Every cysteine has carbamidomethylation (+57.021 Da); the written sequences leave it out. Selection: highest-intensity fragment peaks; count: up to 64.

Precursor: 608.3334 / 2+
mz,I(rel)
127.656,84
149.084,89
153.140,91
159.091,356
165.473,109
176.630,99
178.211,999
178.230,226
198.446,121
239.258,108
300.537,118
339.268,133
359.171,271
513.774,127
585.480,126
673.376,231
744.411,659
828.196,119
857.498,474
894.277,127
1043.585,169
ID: TAWIAK[GG]QQR 99%
PTMs: a diglycine remnant of ubiquitin on K6 | Error: +0.2 ppm | Matched intensity: 47% | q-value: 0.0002 | From protein: GTPase-activating protein and VPS9 domain-containing protein 1 (GAPVD1, Q14C86) | Protein positions: 44-52 | Protein's organism: Homo sapiens | Precursor neutral mass: 1214.652 Da | Residues the ladder does not order: T1-A2, K6-R9
Explained peaks: 159.091 (immonium W) | 359.171 (b3) | 513.774 (y7-NH3^2) | 673.376 (y4) | 744.411 (y5) | 857.498 (y6) | 1043.585 (y7)

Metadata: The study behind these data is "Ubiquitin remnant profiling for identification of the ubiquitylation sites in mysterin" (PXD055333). Species sampled: Homo sapiens. Experimental condition: strain: HEK293T; material: cells; extract: K-ε-GG ubiquitin remnant peptide enrichment. Protease used: trypsin. How were the spectra acquired? On Orbitrap Fusion Lumos, using HCD.